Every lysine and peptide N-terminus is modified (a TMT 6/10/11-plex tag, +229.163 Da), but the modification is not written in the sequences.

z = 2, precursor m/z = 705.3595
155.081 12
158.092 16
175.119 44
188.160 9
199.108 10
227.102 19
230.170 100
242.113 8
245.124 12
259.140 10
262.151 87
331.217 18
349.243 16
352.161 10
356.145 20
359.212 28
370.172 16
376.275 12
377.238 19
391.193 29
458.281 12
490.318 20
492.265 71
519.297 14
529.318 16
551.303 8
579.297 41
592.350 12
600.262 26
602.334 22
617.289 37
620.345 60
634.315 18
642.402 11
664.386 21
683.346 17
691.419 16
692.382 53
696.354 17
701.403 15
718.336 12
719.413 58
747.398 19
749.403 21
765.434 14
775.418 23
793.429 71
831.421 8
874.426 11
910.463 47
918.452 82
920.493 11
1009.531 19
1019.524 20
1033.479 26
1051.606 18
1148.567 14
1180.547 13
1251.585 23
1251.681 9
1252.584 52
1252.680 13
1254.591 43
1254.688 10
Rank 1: FDSLTPEESR
Est. probability: 99%
Modified residues: only the fixed ones; Monoisotopic mass: 1408.7037 Da; Explained intensity: 56%; Bond coverage: 8 of 9; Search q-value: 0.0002; Source protein: Reticulocalbin-3 (scf, Q9W0H8); Position in protein: 69-78; Stretches of unproven order: P6-E7
Peak labels:
155.081 12 ?
158.092 16 y1-NH3
175.119 44 y1
188.160 9 ?
199.108 10 int. TP
227.102 19 int. PE
230.170 100 cleaved tag
242.113 8 ?
245.124 12 y2-NH3
259.140 10 ?
262.151 87 y2
331.217 18 ?
349.243 16 a1
352.161 10 ?
356.145 20 int. PEE
359.212 28 ?
370.172 16 ?
376.275 12 ?
377.238 19 b1
391.193 29 y3
458.281 12 ?
490.318 20 ?
492.265 71 b2
519.297 14 ?
529.318 16 ?
551.303 8 a3
579.297 41 b3
592.350 12 ?
600.262 26 y5-NH3
602.334 22 ?
617.289 37 y5
620.345 60 ?
634.315 18 ?
642.402 11 ?
664.386 21 a4
683.346 17 ?
691.419 16 ?
692.382 53 b4
696.354 17 precursor-H2O 2+
701.403 15 ?
718.336 12 y6
719.413 58 ?
747.398 19 ?
749.403 21 ?
765.434 14 a5
775.418 23 b5-H2O
793.429 71 b5
831.421 8 y7
874.426 11 ?
910.463 47 ?
918.452 82 y8
920.493 11 ?
1009.531 19 ?
1019.524 20 b7
1033.479 26 y9
1051.606 18 ?
1148.567 14 b8
1180.547 13 ?
1251.585 23 ?
1251.681 9 ?
1252.584 52 ?
1252.680 13 ?
1254.591 43 ?
1254.688 10 ?

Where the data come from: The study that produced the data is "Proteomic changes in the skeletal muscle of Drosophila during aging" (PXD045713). The sample under study is from Drosophila melanogaster. Sample conditions: run type: fraction series; strain: w1118; material: thorax (skeletal muscle), male; mixed conditions: age 1 week and 8 weeks; fraction: 12. The proteins had been digested by trypsin. Mass spectrometer Orbitrap Fusion, fragmentation HCD.